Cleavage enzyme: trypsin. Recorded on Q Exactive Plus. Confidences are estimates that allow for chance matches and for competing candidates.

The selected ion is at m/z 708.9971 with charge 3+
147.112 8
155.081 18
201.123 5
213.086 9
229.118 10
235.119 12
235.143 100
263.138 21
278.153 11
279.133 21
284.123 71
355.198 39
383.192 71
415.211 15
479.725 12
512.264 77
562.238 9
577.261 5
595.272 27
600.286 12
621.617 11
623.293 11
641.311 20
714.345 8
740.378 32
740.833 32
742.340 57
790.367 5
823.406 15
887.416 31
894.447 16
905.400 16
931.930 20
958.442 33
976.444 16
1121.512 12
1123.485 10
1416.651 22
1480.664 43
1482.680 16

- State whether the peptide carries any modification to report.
  Yes, list oxidation on M12.

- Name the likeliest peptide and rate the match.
  YVPGEVPDFYAM[Oxidation]VEPHMK (prob. 99%)

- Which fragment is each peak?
  235.143 a2, 512.264 y4, 383.192 internal VPGE, 284.123 internal PGE, 1480.664 y12, 958.442 y8, 740.833 y12++, 740.378 y6, 887.416 y7, 595.272 internal PGEVPD, 263.138 b2, 641.311 y5, 931.930 y16++, 155.081 internal PG, 894.447 y8-CH4SO, 415.211 y3, 823.406 y7-CH4SO, 479.725 y8++, 1121.512 y9, 235.119 internal PH, 621.617 y16+++, 623.293 y5-H2O, 278.153 y2, 229.118 internal EV, 213.086 internal PD, 147.112 y1, 201.123 internal EV-CO, 790.367 y13++